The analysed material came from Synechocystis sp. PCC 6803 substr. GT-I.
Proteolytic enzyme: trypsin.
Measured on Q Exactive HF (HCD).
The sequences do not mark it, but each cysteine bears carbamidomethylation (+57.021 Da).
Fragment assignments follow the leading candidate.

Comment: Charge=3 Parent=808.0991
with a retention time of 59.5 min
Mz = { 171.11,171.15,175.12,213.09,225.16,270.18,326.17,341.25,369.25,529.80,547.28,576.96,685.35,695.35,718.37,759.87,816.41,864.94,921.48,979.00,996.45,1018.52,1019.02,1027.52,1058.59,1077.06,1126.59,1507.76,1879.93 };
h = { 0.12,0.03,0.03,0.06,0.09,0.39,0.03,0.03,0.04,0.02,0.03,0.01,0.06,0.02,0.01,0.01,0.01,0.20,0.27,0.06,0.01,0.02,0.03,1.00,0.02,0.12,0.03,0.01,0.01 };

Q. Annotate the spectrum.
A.
ion	m/z
y1 +R	175.12
y5	547.28
y9	1058.59
y9²⁺	529.80
y12²⁺ +ESD	695.35
y13²⁺ +E	759.87
y14²⁺ +L	816.41
y15²⁺ +P	864.94
y16²⁺ +L	921.48
y17²⁺ +D	979.00
y18²⁺ +P	1027.52
y19²⁺ +V	1077.06
y19³⁺	718.37
y20²⁺ +V	1126.59
b2 +GL	171.11
b3 +V	270.18
b4 +V	369.25
y18-H2O²⁺	1018.52
y18-NH3²⁺	1019.02
a4	341.25
int. PD	213.09
int. PDL	326.17

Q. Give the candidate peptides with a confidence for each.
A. GLVVPDLPLEESDRLLEATAER
Confidence in the match: 0.99